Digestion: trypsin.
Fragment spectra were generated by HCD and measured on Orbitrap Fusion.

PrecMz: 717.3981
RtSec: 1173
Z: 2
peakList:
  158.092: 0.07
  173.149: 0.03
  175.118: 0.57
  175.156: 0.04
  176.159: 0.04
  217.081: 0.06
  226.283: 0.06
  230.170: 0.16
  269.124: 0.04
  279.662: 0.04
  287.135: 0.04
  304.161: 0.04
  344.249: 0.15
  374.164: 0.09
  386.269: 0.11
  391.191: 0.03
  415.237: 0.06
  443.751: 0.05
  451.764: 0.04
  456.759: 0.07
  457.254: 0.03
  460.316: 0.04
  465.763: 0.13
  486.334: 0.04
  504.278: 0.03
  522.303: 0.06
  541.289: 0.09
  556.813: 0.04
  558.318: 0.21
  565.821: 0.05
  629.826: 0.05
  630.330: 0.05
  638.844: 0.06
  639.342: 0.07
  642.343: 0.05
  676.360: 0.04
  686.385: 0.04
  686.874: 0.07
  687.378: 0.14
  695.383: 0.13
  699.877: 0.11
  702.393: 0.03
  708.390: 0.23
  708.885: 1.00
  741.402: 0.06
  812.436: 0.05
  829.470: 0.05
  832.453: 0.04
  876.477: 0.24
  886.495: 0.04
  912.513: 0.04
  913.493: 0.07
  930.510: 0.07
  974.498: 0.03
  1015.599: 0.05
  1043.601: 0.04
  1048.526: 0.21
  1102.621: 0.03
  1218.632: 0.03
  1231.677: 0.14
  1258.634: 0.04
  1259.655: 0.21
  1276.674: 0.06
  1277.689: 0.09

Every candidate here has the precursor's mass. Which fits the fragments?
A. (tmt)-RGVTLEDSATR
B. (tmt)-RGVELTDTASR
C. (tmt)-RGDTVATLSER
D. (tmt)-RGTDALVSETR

C
A count of matched b and y ions gives 4 for A, 4 for B, 16 for C and 4 for D.

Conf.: 99%
Ions assigned: 708.885 = parent-NH3(2+), 175.118 = y1, 876.477 = y8, 708.390 = parent-H2O(2+), 1048.526 = y10, 558.318 = b3, 230.170 = intact tag, 465.763 = b7(2+), 386.269 = b1, 541.289 = b3-NH3, 374.164 = y3-NH3, 158.092 = y1-NH3, 930.510 = b7, 913.493 = b7-NH3, 456.759 = b7-H2O(2+), 217.081 = int DT, 415.237 = b6(2+), 741.402 = b5-NH3, 522.303 = b8(2+), 829.470 = b6, 812.436 = b6-NH3, 565.821 = b9(2+), 642.343 = b4-NH3, 287.135 = y2-NH3, 556.813 = b9-H2O(2+), 912.513 = b7-H2O, 304.161 = y2, 676.360 = y6, 1043.601 = b8, 391.191 = y3, 504.278 = y4, 457.254 = b7-NH3(2+)